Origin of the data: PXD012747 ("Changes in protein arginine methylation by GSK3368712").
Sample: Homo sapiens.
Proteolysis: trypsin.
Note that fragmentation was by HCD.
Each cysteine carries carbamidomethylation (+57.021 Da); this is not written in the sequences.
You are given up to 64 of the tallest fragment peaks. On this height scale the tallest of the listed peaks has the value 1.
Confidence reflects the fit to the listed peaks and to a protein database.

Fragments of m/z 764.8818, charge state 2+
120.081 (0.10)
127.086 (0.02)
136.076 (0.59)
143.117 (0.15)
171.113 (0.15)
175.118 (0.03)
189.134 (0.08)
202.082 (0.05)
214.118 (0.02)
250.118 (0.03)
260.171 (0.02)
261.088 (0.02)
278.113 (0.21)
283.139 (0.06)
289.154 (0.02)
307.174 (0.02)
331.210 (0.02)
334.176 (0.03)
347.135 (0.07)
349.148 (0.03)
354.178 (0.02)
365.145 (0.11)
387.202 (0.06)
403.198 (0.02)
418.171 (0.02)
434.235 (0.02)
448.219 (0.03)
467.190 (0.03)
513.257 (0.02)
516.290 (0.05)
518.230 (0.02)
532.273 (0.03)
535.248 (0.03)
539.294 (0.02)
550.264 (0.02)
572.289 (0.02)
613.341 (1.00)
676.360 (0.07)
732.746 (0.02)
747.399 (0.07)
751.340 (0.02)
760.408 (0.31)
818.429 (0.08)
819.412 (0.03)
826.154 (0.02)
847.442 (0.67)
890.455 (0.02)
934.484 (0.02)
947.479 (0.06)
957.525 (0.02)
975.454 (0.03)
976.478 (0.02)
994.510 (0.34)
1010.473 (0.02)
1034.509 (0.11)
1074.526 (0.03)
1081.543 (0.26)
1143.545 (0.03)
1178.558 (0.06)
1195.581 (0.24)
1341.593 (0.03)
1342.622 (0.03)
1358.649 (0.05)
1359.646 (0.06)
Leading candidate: AVYNSFSFPGQAAR(+14.02)
Match confidence: 99%
Formula: C70H101N19O20; Precursor mass error: +1.3 ppm; Matched intensity: 82%; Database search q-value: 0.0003; Source protein: CCR4-NOT transcription complex subunit 4 (CNOT4, O95628); Neutral mass: 1527.749 Da; Order taken from the database: A1-V2, G10-Q11
Peaks accounted for:
120.081: immonium F
136.076: immonium Y
143.117: a2
171.113: b2
189.134: y1
202.082: internal NS
250.118: internal YN-CO
260.171: y2
278.113: internal YN
283.139: internal PGQ
331.210: y3
334.176: b3
347.135: internal YNS-H2O
349.148: internal NSF
354.178: internal PGQA
365.145: internal YNS
448.219: b4
516.290: y5
532.273: y10-H2O 2+
535.248: b5
613.341: y6
751.340: b7-H2O
760.408: y7
847.442: y8
994.510: y9
1081.543: y10
1178.558: y11-NH3
1195.581: y11
1358.649: y12
1359.646: y12 isotope